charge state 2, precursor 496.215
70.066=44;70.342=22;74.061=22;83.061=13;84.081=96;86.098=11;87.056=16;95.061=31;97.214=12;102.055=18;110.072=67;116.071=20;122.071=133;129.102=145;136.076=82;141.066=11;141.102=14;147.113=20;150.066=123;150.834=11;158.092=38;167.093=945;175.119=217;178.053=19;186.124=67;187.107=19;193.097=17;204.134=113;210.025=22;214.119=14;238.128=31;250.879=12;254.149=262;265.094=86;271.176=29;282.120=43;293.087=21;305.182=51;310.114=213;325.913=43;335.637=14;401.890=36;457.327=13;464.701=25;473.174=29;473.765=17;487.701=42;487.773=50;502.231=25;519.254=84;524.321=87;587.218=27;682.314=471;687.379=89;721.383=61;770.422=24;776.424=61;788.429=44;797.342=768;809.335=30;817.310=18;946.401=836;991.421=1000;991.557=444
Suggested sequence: H(+57.02)DYNTER (prob. 75%) or (+57.02)-HDYNTER (prob. 15%)
Taxon: Flavobacterium johnsoniae; Measured neutral mass: 990.415 Da
Fragment matches, taking the likeliest candidate: 74.061 imm(T) | 87.056 imm(N) | 102.055 imm(E) | 110.072 imm(H) | 136.076 imm(Y) | 158.092 y1-NH3 | 167.093 a1 | 175.119 y1 | 282.120 a2 | 310.114 b2 | 473.174 b3 | 487.701 parent-NH3++ | 519.254 y4 | 587.218 b4 | 682.314 y5 | 797.342 y6 | 817.310 b6 | 991.421 parent

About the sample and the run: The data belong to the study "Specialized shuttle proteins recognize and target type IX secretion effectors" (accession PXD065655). The sample under study is from Flavobacterium johnsoniae. Enzyme used for proteolysis: trypsin. These spectra were measured on Q Exactive Plus. These are deconvoluted peaks, so an ion of higher charge, the precursor included, can appear at its 1+ m/z.